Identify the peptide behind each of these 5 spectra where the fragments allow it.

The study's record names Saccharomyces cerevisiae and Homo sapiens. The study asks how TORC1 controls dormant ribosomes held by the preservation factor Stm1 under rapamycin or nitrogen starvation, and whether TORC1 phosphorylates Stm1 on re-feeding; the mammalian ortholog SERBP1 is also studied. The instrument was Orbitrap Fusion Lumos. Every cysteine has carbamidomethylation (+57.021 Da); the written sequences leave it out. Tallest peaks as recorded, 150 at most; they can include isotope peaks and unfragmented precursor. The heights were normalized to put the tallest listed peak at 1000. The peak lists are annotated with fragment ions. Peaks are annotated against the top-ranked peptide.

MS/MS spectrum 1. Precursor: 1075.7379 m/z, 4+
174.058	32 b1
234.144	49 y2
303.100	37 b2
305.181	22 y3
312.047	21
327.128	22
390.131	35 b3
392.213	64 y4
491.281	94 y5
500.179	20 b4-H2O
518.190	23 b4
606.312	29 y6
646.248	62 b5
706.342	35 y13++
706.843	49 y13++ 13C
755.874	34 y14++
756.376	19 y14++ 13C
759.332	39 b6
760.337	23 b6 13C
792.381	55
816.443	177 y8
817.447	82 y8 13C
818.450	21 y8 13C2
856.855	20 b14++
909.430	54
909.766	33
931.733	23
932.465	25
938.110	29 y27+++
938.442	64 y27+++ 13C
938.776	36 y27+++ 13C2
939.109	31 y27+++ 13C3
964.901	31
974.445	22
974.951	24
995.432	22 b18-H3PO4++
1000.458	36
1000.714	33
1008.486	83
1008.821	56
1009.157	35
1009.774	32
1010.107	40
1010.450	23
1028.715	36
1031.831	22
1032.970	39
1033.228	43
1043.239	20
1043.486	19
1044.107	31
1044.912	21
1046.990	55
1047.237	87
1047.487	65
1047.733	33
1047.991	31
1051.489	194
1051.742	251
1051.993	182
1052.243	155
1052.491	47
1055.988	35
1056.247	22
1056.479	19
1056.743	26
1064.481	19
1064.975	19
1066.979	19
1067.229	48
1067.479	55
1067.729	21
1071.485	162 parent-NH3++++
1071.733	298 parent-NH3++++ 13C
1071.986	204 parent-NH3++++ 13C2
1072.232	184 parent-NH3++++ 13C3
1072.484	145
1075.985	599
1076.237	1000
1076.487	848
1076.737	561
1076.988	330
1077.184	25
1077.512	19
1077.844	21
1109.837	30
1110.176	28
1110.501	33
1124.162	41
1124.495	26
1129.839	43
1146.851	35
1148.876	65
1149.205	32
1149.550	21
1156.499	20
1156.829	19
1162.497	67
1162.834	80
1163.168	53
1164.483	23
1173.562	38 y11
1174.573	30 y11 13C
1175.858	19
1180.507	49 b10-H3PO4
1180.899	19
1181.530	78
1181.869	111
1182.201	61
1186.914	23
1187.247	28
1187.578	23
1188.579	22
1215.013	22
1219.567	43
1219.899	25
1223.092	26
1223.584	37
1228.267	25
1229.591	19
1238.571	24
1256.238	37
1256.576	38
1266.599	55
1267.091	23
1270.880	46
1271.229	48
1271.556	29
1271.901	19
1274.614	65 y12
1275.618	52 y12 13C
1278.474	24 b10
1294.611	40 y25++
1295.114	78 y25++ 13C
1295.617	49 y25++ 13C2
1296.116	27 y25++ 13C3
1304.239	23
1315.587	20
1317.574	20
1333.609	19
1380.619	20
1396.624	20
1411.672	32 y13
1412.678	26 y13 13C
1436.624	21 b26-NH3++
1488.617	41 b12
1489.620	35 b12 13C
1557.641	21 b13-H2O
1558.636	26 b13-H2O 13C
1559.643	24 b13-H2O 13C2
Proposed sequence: [Acetyl]-MESQQLSQHS[Phospho]PISHGSACASVTSKEVHTNQDPLDVSASK, fairly high, 85%; [Acetyl]-MESQQLS[Phospho]QHSPISHGSACASVTSKEVHTNQDPLDVSASK, very low, 5%
Chemical formula: C173H280N53O69PS2

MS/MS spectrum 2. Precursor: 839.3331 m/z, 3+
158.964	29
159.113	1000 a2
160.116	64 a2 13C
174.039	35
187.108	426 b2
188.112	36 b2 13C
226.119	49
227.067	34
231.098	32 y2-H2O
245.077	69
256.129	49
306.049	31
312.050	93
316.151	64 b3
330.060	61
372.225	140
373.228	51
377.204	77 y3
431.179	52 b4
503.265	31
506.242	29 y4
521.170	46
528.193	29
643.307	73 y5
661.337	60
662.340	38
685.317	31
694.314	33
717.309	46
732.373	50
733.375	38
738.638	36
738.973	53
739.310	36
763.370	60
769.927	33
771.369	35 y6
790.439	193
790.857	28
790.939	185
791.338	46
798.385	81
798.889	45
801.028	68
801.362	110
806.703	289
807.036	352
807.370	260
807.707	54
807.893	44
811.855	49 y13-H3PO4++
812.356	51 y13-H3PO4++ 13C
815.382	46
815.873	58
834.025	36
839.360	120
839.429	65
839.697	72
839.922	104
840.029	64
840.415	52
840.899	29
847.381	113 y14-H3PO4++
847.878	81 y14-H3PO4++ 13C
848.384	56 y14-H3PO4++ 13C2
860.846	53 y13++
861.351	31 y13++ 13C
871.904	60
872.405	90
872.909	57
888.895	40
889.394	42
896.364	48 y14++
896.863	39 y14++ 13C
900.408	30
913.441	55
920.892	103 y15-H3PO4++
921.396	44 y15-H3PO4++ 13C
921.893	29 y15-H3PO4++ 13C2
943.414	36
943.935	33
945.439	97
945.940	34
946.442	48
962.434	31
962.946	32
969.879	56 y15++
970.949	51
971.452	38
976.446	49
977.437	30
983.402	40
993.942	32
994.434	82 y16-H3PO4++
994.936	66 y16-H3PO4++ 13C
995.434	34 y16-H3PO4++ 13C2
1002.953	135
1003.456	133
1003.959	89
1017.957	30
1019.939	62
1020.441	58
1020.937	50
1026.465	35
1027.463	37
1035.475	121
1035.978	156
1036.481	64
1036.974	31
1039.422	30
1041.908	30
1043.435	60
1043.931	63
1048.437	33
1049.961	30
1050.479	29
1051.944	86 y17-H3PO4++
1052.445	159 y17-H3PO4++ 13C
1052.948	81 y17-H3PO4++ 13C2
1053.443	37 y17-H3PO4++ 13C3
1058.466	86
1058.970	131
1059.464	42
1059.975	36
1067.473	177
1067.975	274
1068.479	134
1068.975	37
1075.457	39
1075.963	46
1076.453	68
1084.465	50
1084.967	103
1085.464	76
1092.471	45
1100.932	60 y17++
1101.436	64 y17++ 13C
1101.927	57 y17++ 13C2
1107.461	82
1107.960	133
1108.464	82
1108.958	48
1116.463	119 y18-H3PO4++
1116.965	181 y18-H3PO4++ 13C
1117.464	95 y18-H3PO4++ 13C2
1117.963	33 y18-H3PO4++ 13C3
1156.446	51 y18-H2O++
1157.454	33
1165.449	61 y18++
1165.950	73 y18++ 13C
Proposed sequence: SVEDFM[Oxidation]AAM[Oxidation]QRVS[Phospho]T[Phospho]QHEKET, high, 99%
Chemical formula: C96H156N28O43P2S2

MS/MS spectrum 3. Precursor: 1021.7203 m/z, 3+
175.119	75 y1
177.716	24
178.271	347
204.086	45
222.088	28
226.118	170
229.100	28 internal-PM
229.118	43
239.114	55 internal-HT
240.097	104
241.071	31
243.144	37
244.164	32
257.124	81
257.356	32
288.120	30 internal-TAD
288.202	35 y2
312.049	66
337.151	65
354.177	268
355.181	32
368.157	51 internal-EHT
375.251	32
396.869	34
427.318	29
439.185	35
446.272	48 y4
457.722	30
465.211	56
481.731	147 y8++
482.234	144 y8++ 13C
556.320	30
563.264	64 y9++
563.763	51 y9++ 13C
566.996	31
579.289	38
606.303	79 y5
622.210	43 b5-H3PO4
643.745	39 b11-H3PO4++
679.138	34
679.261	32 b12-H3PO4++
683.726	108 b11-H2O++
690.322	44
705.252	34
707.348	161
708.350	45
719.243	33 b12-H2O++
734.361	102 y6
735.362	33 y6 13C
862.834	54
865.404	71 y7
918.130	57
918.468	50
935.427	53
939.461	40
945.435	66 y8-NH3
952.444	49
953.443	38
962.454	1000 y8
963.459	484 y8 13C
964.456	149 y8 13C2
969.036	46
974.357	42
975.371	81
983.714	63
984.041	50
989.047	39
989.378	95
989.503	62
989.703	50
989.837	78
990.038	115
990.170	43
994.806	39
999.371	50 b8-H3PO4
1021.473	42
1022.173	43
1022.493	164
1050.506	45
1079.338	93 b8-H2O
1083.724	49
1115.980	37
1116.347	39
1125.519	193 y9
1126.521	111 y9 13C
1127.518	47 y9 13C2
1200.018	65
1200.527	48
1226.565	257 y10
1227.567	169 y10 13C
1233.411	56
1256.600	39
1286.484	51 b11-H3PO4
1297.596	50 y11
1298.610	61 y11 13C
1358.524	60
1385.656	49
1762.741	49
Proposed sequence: [Acetyl]-S[Phospho]DEEHTFETADAGSS[Phospho]ATYPMQCSALR, low, 40%; [Acetyl]-S[Phospho]DEEHTFETADAGS[Phospho]SATYPMQCSALR, very low, 30%; [Acetyl]-SDEEHT[Phospho]FETADAGSS[Phospho]ATYPMQCSALR, very low, 10%; [Acetyl]-SDEEHT[Phospho]FETADAGS[Phospho]SATYPMQCSALR, very low, 10%

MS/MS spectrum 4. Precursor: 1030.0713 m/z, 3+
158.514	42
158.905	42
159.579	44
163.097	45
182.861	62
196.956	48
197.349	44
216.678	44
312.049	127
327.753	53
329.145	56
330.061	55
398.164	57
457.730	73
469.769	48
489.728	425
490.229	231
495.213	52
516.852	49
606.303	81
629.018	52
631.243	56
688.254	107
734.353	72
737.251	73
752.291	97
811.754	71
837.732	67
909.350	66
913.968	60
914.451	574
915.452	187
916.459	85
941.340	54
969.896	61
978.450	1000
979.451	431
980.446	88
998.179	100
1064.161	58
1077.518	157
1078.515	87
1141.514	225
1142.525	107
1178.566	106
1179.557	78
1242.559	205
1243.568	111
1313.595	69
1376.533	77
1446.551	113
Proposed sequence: no peptide assigned

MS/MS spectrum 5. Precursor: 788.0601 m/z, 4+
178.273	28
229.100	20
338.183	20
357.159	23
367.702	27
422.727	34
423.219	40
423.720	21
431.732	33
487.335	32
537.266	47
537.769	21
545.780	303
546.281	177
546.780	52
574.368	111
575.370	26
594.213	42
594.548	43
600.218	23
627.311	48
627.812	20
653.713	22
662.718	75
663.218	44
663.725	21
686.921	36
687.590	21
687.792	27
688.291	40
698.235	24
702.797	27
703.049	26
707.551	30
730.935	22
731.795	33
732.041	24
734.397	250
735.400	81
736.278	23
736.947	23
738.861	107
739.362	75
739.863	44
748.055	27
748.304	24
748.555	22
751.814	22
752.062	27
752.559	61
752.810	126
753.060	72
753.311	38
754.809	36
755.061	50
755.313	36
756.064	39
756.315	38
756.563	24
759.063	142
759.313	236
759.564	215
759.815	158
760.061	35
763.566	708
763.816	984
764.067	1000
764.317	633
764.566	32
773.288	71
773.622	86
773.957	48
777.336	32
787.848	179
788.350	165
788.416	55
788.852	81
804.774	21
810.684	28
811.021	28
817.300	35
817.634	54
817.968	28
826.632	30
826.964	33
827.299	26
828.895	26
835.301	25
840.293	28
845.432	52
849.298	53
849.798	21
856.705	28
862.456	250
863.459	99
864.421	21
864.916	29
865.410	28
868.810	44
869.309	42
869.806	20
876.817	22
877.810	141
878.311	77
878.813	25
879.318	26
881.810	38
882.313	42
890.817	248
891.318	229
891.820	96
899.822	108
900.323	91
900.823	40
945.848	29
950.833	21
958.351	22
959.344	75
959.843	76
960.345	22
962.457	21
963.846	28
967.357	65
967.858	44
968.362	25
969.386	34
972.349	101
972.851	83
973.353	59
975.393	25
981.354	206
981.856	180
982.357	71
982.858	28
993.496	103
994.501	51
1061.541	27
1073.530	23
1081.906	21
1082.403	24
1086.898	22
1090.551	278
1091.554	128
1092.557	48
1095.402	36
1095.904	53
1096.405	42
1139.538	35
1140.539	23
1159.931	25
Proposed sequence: no reliable match